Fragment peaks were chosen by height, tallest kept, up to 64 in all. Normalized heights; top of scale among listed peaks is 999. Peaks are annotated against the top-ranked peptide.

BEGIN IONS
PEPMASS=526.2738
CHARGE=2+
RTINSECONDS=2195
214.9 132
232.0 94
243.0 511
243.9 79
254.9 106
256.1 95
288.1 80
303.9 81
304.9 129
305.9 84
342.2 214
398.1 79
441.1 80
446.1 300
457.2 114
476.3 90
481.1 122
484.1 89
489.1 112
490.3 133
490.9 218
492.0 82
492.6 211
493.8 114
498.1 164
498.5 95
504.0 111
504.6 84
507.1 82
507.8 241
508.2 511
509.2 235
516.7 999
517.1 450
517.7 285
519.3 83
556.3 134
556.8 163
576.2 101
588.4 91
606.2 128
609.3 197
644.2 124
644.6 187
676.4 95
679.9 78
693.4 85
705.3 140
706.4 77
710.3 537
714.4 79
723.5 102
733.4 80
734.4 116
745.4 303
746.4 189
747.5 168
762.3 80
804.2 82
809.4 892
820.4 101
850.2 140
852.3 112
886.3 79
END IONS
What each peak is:
232.0 → y2 +GR
446.1 → y4 +VD
609.3 → y5 +Y
710.3 → y6 +T
809.4 → y7 +V
243.0 → b2 +IE
342.2 → b3 +V
606.2 → b5 +TY
705.3 → b6 +V
820.4 → b7 +D
517.1 → parent-H2O 2+
706.4 → b6 isotope
Matches: {"IEVTYVDGR": "99%"}
Calculated mass: 1050.5346 Da; Precursor mass error: -1.5 ppm; Explained intensity: 32%; Cleavages seen: 6 of 8; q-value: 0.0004

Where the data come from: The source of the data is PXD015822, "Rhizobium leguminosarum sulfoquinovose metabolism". Organism of origin: Rhizobium cf. leguminosarum. Conditions of this sample: material: whole cell lysate; treatment: sulfoquinovose. The protease used was trypsin. The peptide ions were fragmented by CID; the mass spectrometer was LTQ Orbitrap Elite. MS2 resolution: low (0.5 m/z tolerance).